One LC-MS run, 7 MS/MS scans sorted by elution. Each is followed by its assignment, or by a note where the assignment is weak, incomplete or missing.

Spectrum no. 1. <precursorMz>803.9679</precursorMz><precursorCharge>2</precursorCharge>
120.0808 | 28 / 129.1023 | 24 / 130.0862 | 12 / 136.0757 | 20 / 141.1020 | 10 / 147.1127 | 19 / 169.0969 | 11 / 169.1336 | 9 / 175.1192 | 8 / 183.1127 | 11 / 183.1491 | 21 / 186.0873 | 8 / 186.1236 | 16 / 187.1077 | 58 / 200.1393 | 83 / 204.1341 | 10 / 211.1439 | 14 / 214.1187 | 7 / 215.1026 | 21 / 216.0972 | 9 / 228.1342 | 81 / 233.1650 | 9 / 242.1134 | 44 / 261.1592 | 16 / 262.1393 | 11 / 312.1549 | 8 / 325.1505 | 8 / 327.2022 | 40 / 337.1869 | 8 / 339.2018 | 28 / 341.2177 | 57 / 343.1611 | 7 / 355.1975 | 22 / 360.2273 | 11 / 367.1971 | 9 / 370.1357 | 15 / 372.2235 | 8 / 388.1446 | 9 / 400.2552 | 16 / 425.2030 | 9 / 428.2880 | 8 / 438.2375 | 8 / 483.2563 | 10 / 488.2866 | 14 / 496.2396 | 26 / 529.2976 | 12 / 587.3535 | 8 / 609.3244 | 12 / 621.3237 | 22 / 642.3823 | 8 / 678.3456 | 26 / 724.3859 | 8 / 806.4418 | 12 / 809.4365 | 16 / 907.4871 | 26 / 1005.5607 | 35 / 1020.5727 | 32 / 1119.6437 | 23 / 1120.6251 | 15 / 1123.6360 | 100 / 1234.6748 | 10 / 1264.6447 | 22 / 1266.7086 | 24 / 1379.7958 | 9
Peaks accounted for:
204.1341: y1 +K(cam)
367.1971: y2 +Y
678.3456: y5 +PDV
806.4418: y6 +K
907.4871: y7 +T
1020.5727: y8 +I
1119.6437: y9 +V
1266.7086: y10 +F
1379.7958: y11 +L
228.1342: b2 +NI
341.2177: b3 +L
488.2866: b4 +F
587.3535: b5 +V
186.1236: y1-H2O
187.1077: y1-NH3
200.1393: a2
215.1026: int DV
233.1650: int LF-CO
261.1592: int LF
312.1549: int PDV
327.2022: int TKP
360.2273: int LFV
120.0808: immonium F
136.0757: immonium Y
Top hit: NILFVITKPDVYK(cam)
Confidence: 0.25
Close rivals: NILFVITKPD(cam)VYK (confidence 0.20); NILFVITK(cam)PDVYK (confidence 0.20)

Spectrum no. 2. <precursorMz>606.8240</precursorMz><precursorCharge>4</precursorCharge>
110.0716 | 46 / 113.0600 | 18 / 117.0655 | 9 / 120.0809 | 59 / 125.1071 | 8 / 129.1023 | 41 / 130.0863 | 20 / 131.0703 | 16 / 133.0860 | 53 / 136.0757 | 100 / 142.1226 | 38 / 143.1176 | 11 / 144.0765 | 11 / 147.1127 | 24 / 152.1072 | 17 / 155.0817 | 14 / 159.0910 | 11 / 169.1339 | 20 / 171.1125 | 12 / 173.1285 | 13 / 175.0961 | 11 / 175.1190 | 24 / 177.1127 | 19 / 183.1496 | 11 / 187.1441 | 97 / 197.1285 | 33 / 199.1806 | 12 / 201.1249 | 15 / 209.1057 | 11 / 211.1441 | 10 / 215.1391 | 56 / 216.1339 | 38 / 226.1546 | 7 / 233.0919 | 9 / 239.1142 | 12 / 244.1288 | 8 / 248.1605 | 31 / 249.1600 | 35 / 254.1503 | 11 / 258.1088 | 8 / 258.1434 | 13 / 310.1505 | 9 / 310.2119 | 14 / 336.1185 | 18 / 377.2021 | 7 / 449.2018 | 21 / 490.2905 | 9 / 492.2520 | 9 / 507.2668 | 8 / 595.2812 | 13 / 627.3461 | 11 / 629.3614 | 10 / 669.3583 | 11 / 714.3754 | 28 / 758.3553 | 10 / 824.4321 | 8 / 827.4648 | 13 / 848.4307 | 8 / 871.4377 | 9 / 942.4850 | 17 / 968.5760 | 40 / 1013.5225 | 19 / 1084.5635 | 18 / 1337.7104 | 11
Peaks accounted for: none made
Top hit: none found

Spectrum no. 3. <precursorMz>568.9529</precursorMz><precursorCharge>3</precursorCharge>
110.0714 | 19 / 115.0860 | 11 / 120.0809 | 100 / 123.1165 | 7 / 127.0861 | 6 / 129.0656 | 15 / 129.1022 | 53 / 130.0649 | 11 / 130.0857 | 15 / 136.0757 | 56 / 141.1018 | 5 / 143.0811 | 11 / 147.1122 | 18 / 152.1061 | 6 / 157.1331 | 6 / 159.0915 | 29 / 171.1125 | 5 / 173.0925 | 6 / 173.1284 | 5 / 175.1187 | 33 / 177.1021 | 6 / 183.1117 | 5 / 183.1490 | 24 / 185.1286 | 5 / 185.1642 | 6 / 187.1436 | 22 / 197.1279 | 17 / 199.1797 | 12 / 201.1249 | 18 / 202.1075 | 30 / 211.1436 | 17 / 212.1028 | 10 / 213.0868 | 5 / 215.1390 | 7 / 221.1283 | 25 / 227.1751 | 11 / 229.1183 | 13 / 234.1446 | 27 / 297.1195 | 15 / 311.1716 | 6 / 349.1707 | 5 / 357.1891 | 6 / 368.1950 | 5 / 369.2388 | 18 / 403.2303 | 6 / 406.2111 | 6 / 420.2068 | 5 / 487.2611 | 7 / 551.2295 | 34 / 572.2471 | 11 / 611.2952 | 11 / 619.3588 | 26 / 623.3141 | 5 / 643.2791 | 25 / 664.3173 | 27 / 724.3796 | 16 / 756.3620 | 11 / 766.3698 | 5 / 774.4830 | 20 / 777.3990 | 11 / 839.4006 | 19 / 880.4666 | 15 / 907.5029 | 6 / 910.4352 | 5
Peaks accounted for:
147.1122: y1 +K
234.1446: y2 +S
349.1707: y3 +D
551.2295: y5 +SD
664.3173: y6 +L
777.3990: y7 +L
572.2471: b4
643.2791: b5 +A
756.3620: b6 +L
129.1022: y1-H2O
130.0857: y1-NH3
623.3141: y12-NH3^2
839.4006: b7-H2O
420.2068: b7-H2O^2
910.4352: b8-H2O
177.1021: a1
110.0714: immonium H
120.0809: immonium F
Top hit: (cam)-FHTEALTALLSDDSK
Confidence: 0.55
Close rivals: FH(cam)TEALTALLSDDSK (confidence 0.15)

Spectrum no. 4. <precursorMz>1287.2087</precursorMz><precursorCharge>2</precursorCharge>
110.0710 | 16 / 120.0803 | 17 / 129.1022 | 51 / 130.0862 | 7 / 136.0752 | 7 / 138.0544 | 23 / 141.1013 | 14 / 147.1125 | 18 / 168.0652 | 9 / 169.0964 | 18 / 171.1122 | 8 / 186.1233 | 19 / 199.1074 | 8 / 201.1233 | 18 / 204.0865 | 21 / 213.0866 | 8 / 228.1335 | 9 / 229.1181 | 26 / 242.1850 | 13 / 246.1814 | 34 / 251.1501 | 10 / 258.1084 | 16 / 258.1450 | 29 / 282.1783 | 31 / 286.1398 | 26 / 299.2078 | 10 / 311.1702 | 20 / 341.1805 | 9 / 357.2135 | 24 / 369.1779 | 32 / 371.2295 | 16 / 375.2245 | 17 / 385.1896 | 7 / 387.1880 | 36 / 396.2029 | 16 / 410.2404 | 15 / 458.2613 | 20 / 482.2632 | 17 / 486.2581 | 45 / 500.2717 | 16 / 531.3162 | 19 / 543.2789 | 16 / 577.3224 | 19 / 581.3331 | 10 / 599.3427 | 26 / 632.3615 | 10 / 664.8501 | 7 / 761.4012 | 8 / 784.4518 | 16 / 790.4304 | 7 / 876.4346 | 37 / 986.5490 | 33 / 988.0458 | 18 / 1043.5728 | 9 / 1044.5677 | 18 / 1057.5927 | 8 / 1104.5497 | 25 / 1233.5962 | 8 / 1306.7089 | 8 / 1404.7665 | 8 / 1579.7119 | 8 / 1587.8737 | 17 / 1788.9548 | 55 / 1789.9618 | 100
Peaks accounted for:
147.1125: y1 +K
246.1814: y2 +V
375.2245: y3 +E
577.3224: y5 +TT
790.4304: y7 +NV
986.5490: y9 +PV
1057.5927: y10 +A
1404.7665: y13 +VTF
1788.9548: y17
988.0458: y18^2 +K(cm)
1044.5677: y19^2 +L
229.1181: b2 +VE
387.1880: b4 +TG
486.2581: b5 +V
599.3427: b6 +L
1587.8737: b15
129.1022: y1-H2O
130.0862: y1-NH3
357.2135: y3-H2O
458.2613: y4-H2O
369.1779: b4-H2O
581.3331: b6-H2O
201.1233: a2
141.1013: int AP-CO
169.0964: int AP
258.1450: int TGV
311.1702: int PVN
341.1805: int K(cm)PG
371.2295: int TGVL
385.1896: int PGMV
410.2404: int PVNV
120.0803: immonium F
1789.9618: y17 13C
Top hit: VETGVLK(cm)PGMVVTFAPVNVTTEVK
Confidence: 0.75

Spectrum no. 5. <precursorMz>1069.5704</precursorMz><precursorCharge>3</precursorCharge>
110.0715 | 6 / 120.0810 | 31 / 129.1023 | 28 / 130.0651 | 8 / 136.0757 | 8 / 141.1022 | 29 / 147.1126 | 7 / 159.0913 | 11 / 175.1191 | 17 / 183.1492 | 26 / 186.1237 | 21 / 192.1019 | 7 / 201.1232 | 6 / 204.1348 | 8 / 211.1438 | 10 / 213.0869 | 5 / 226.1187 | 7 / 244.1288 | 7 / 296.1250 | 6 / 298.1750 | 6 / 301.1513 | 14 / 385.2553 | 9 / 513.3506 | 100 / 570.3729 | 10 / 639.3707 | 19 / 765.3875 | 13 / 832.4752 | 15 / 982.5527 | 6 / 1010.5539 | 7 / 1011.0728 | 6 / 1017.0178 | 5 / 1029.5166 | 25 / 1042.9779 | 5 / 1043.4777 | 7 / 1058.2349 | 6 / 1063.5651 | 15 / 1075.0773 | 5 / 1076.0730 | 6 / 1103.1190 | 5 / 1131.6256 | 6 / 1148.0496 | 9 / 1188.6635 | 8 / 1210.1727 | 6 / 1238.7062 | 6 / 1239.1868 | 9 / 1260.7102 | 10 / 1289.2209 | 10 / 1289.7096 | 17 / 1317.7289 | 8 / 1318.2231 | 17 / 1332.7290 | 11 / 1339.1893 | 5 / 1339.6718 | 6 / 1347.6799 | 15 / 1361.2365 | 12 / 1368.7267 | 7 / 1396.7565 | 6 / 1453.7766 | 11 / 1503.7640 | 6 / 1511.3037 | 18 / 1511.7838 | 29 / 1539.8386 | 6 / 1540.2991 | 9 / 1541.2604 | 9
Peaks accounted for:
175.1191: y1 +R
385.2553: y3 +PL
513.3506: y4 +K
639.3707: y11^2
832.4752: y14^2 +C(cam)IL
1010.5539: y17^2 +ALD(cam)
1075.0773: y18^2 +E
1131.6256: y19^2 +L
1289.2209: y22^2 +TTL
1317.7289: y23^2 +G
1361.2365: y24^2 +S
1396.7565: y25^2 +A
1453.7766: y26^2 +N
244.1288: b2 +KD
301.1513: b3 +G
1347.6799: b25^2
1260.7102: y11-NH3
226.1187: b2-H2O
1063.5651: parent-H2O^3
1318.2231: y23^2 13C
Top hit: KDGNASGTTLLEALD(cam)C(cam)ILPPTRPTDKPLR
Confidence: 0.65

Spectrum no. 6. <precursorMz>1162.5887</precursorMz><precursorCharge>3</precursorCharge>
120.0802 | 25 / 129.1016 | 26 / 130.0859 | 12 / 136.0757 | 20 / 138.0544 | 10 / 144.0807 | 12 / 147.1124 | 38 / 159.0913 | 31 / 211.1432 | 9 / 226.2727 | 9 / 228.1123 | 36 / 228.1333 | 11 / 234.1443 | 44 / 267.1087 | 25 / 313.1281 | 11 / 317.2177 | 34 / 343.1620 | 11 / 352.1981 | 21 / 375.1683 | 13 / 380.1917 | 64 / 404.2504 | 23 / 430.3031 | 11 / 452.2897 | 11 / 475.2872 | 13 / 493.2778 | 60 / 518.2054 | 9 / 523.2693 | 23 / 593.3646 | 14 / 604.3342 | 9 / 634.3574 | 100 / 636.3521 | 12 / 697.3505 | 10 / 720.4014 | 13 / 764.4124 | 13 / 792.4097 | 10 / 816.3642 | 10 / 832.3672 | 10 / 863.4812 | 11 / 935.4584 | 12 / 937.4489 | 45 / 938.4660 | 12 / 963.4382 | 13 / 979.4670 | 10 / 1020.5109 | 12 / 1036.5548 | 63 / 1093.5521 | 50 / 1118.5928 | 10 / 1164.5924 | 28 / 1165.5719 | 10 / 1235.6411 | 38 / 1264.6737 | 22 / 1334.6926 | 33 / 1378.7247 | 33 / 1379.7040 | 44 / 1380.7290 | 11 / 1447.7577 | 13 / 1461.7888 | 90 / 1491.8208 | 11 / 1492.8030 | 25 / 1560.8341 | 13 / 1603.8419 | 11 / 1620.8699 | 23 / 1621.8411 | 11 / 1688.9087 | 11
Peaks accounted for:
147.1124: y1 +K
234.1443: y2 +S
404.2504: y4 +GI
475.2872: y5 +A
604.3342: y6 +E
937.4489: y9 +GEF
1164.5924: y12 +AGV
1235.6411: y13 +A
1334.6926: y14 +V
1447.7577: y15 +I
1560.8341: y16 +L
935.4584: b7
1093.5521: b9 +TG
963.4382: b17^2
129.1016: y1-H2O
130.0859: y1-NH3
228.1333: int AGV
343.1620: int GVGE
375.1683: int NM(ox)I
120.0802: immonium F
Top hit: D(cam)FIKNM(ox)ITGTSQADC(cam)AVLIVAAGVGEFEAGISK
Confidence: 0.15
Close rivals: DFIK(cam)NM(ox)ITGTSQADC(cam)AVLIVAAGVGEFEAGISK (confidence 0.15); (cam)-DFIKNM(ox)ITGTSQADC(cam)AVLIVAAGVGEFEAGISK (confidence 0.05)

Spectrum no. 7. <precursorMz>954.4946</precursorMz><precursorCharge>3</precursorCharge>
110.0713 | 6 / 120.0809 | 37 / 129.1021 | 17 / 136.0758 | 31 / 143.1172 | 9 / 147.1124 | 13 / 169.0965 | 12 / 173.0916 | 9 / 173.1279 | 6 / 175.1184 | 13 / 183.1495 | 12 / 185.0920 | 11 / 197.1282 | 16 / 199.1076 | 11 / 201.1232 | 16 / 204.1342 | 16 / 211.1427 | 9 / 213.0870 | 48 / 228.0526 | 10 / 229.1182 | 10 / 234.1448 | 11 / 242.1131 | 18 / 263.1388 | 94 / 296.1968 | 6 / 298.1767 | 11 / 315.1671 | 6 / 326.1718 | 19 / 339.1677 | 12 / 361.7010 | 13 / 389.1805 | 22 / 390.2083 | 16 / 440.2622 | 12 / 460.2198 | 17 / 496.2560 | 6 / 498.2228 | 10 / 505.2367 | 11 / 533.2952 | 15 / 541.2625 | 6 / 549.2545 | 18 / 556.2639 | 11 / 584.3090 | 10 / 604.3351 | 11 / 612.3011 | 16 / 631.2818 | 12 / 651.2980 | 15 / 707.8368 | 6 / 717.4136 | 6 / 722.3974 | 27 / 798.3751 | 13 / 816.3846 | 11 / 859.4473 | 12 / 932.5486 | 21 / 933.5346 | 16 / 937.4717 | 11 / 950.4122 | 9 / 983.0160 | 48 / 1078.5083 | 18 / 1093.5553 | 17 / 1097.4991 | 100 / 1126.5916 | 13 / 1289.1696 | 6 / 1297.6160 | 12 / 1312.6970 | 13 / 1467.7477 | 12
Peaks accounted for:
147.1124: y1 +K
204.1342: y2 +G
533.2952: y5 +SLE
604.3351: y6 +A
717.4136: y7 +L
1467.7477: y13
983.0160: y18^2
859.4473: y24^3
498.2228: b5
129.1021: y1-H2O
315.1671: y3-H2O
1093.5553: y10-H2O
110.0713: immonium H
Top hit: GDIPDLSQAPSSLLD(cam)ALEQHLASLEGK
Confidence: 0.20
Close rivals: GDIPDLSQAPSSLLDALEQH(cam)LASLEGK (confidence 0.15); GDIPDLSQAPSSLLDALE(cam)QHLASLEGK (confidence 0.05)

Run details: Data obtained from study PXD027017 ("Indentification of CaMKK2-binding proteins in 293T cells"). In terms of species, the sample is from Homo sapiens. Flag immunoprecipitation from 293T cells overexpressing Flag-EV or Flag-CaMKK2; SDS-PAGE separation, in-gel digestion, peptide extraction; LC-MS/MS on Q Exactive; Proteome Discoverer 2.1. The protein sample was treated with trypsin for digestion. How were the spectra acquired? On Q Exactive, using HCD.